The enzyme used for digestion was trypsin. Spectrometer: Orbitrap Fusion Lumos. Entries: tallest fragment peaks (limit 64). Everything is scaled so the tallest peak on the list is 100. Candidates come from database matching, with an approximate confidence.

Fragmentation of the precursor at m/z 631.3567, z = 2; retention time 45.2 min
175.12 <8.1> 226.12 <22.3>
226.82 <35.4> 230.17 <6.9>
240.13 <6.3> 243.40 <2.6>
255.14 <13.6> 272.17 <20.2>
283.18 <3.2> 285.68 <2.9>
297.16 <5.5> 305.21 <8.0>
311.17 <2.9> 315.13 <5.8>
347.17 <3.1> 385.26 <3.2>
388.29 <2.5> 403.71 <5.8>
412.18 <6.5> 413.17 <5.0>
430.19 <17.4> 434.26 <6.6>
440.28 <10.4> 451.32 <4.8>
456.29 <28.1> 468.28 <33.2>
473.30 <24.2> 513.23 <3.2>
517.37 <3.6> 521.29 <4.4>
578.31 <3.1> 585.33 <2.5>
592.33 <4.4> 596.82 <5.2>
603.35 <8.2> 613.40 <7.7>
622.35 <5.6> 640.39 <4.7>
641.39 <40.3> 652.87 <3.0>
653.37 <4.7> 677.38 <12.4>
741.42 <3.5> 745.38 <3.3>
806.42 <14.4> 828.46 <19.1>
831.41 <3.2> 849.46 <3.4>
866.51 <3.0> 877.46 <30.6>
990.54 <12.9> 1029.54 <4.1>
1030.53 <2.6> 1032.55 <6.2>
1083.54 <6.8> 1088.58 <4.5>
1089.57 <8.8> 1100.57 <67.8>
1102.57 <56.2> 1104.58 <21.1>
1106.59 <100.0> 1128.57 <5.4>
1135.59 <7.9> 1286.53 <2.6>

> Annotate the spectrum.
175.12: y1+ +R | 272.17: y2+ +P | 385.26: y3+ +I | 456.29: y4+ +A | 585.33: y5+ +E | 741.42: y7+ +GV | 828.46: y8+ +S | 434.26: b1+ +[TMTpro]-E | 521.29: b2+ +S | 578.31: b3+ +G | 677.38: b4+ +V | 806.42: b5+ +E | 877.46: b6+ +A | 990.54: b7+ +I | 255.14: y2-NH3+ | 849.46: a6+ | 622.35: precursor-H2O++ | 305.21: cleaved tag

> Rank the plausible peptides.
[TMTpro]-ESGVEAIPR
Match confidence: very strong, 99%

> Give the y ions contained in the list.
y1, y2, y3, y4, y5, y7 and y8.

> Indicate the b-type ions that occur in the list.
b1, b2, b3, b4, b5, b6 and b7.

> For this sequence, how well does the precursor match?
The m/z should be 631.3572 in theory, so the error is -0.8 ppm.